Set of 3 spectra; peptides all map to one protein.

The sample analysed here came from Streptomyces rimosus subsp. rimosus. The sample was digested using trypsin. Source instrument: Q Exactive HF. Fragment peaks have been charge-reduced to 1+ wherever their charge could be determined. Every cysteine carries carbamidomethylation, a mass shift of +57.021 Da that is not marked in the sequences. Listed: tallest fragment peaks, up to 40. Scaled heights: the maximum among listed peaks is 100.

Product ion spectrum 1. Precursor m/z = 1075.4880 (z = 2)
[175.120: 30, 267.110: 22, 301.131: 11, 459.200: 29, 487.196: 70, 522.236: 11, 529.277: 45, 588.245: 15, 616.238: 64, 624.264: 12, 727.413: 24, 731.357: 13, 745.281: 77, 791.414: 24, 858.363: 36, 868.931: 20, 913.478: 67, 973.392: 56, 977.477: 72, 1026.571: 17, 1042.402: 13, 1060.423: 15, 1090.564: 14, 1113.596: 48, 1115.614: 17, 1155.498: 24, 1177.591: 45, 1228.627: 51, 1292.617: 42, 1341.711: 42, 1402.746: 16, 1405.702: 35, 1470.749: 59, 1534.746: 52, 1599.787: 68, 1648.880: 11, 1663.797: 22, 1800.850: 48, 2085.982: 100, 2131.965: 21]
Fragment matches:
175.12: y1+
267.11: int. HE
301.13: int. YH
459.20: a4+
487.20: b4+
522.24: y4+
588.25: a5+
616.24: b5+
727.41: y7-CH4SO+
745.28: b6+
791.41: y7+
858.36: b7+
913.48: y9-CH4SO+
973.39: b8+
977.48: y9+
1060.42: b9+
1090.56: y10+
1113.60: y11-CH4SO+
1155.50: b10-H2O+
1177.59: y11+
1228.63: y12-CH4SO+
1292.62: y12+
1341.71: y13-CH4SO+
1405.70: y13+
1470.75: y14-CH4SO+
1534.75: y14+
1599.79: y15-CH4SO+
1663.80: y15+
1800.85: y16+
Candidates, best first:
1. DAYHEELDSIGEGLVEM[Oxidation]AR (confidence 0.99)

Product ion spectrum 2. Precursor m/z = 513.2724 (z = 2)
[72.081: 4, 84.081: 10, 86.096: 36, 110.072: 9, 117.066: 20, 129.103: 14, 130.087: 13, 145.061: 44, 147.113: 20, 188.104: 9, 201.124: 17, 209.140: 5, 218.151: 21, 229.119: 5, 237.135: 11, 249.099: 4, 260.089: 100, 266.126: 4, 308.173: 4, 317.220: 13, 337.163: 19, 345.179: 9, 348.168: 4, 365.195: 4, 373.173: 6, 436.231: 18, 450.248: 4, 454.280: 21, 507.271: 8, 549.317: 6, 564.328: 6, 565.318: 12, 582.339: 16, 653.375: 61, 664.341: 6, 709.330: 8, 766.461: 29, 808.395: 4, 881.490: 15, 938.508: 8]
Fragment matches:
72.08: immonium V
84.08: immonium K-NH3
86.10: immonium L/I
110.07: immonium H
117.07: a2+
129.10: y1-H2O+
130.09: y1-NH3+
145.06: b2+
147.11: y1+
201.12: y2-NH3+
209.14: int. HV-CO
218.15: y2+
229.12: int. DL
237.14: int. HV
260.09: b3+
266.13: int. QH
308.17: int. HVA
317.22: y3+
337.16: int. AQH
345.18: a4+
365.20: int. QHV
373.17: b4+
436.23: int. AQHV
450.25: int. LAQH
454.28: y4+
582.34: y5+
653.38: y6+
709.33: b7+
766.46: y7+
808.40: b8+
881.49: y8+
938.51: y9+
Candidates, best first:
1. SGDLAQHVAK (confidence 0.99)

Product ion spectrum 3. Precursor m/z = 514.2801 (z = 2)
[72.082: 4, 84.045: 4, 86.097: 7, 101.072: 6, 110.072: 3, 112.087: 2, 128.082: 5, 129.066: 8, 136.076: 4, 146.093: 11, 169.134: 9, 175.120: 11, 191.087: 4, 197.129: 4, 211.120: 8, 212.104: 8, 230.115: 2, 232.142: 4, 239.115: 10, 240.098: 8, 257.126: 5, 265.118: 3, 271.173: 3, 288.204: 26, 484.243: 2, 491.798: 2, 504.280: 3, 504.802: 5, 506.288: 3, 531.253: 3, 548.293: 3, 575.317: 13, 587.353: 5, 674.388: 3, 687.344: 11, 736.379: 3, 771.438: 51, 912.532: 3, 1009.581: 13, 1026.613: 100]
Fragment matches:
72.08: immonium V
84.05: immonium Q-NH3
86.10: immonium L/I
101.07: a1+
112.09: immonium R-NH3
175.12: y1+
239.12: b2-H2O+
240.10: b2-NH3+
257.13: b2+
288.20: y2+
484.24: int. PVATD
504.28: y4+
575.32: y5+
674.39: y6+
771.44: y7+
Candidates, best first:
1. QQPVATDLR (confidence 0.99)

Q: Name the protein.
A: Phosphate-specific transport system accessory protein PhoU (SRIMR7_16395, A0ABY3Z0C0).

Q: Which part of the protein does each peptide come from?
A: DAYHEELDSIGEGLVEMAR (3-21), QQPVATDLR (70-78), SGDLAQHVAK (93-102).

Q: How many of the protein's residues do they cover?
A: 17% coverage, from 38 of 225 residues.